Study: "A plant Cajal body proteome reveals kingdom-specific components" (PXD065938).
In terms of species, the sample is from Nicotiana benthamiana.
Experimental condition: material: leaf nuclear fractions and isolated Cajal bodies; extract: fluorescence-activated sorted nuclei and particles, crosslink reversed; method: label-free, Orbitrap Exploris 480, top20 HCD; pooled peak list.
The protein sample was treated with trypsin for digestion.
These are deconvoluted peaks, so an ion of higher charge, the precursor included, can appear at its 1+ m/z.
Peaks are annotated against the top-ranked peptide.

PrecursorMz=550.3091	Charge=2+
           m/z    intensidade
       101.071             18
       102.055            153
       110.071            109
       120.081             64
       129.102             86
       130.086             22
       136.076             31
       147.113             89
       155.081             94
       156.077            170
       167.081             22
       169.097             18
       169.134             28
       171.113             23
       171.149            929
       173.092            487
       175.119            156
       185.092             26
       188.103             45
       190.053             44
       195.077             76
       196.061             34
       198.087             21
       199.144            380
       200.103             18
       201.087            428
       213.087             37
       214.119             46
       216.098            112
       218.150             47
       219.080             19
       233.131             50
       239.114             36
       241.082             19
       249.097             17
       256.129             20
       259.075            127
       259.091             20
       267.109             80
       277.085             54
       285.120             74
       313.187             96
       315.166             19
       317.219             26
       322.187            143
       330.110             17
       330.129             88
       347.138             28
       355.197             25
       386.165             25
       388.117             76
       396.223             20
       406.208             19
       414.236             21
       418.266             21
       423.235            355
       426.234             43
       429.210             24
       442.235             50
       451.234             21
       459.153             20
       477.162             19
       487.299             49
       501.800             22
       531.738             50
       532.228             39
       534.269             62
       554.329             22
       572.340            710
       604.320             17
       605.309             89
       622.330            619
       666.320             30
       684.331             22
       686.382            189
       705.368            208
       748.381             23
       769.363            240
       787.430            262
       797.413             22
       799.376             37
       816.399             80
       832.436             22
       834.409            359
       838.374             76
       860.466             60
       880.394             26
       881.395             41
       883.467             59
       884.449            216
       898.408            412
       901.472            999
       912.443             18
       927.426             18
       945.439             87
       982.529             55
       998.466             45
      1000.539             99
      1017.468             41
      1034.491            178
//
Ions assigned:
y1+: 147.113
y2+: 218.150
y3+: 317.219
y4+: 418.266
y6+: 572.340
y7+: 686.382
y8+: 787.430
y9+: 901.472
y10+: 1000.539
b2+: 199.144
b3+: 313.187
b4+: 414.236
y1-H2O+: 129.102
y1-NH3+: 130.086
y6-H2O+: 554.329
y9-H2O+: 883.467
y9-NH3+: 884.449
y9-H2O++: 442.235
y10-H2O+: 982.529
b4-H2O+: 396.223
a2+: 171.149
int(PGT): 256.129
int(VNT): 315.166
int(PGTV): 355.197
int(PGTVA): 426.234
int(VNTN): 429.210
Likeliest peptide: VVNTNPGTVAK
Confidence: 99%
Modified residues: none | Theoretical neutral mass: 1098.6033 Da | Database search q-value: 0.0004 | Neutral mass: 1098.604 Da